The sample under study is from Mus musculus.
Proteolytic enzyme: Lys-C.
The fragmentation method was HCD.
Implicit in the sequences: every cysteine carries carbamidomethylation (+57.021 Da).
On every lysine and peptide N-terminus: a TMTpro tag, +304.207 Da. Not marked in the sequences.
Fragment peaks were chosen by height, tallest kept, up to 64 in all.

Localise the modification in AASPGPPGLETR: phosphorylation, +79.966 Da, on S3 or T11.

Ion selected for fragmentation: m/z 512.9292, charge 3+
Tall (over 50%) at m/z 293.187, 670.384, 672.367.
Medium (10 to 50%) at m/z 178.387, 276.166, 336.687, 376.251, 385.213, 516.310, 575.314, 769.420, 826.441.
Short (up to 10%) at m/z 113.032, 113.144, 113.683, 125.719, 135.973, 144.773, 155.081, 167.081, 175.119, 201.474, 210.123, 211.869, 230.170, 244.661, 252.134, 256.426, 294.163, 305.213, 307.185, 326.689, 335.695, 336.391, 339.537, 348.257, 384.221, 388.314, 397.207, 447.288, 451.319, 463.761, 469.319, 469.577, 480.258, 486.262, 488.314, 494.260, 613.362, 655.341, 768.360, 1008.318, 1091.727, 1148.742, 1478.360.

The position is S3, as in AAS[Phospho]PGPPGLETR. The ions y7(2+) at 385.213, y6 at 672.367 and y7 at 769.420 fit S3 and not T11.

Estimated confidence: very high
Peak labels: y1 +R = 175.119; y2 +T = 276.166; y5 +GLE = 575.314; y6 +P = 672.367; y6(2+) = 336.687; y7 +P = 769.420; y7(2+) = 385.213; y8 +G = 826.441; b1 +A = 376.251; b2 +A = 447.288; b5 +S[Phospho]PG = 768.360; y6-17 = 655.341; b3-98 = 516.310; b4-98 = 613.362; b5-98 = 670.384; a1 = 348.257; PG internal = 155.081; PGP internal = 252.134; PGLE internal = 397.207; PPGLE internal = 494.260; whole tag = 305.213